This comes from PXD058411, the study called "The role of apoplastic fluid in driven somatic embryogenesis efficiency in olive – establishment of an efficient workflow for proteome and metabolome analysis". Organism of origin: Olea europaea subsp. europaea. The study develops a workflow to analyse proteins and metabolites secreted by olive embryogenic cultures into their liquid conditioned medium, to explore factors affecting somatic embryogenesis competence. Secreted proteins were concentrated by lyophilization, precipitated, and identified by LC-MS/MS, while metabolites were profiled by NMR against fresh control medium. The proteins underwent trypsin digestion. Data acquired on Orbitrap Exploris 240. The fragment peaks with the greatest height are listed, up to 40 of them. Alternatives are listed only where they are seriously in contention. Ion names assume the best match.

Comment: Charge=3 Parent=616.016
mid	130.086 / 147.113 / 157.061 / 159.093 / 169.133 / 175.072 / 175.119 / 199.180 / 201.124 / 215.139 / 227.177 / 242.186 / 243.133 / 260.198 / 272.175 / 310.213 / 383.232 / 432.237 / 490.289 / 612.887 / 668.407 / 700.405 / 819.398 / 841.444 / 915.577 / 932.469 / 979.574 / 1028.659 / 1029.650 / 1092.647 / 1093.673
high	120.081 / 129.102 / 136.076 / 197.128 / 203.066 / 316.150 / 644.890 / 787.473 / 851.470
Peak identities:
147.113: y1
260.198: y2
851.470: y7
979.574: y8
490.289: y8(2+)
644.890: y11(2+)
203.066: b2
316.150: b3
1092.647: b10
129.102: y1-H2O
130.086: y1-NH3
242.186: y2-H2O
787.473: y7-CH4SO
1028.659: y9-CH4SO
612.887: y11-CH4SO(2+)
700.405: y12-H2O(2+)
175.072: a2
310.213: internal PVI
120.081: immonium F
Proposed peptide: SDLIEPVIKPM[Oxidation]LSFLK
How sure: 0.99
Elemental formula: C86H144N18O24S | Intensity explained: 58% | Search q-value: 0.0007 | Protein match: glucan endo-1,3-beta-D-glucosidase (OLEA9_A078014, A0A8S0UNL5) | Measured neutral mass: 1845.026 Da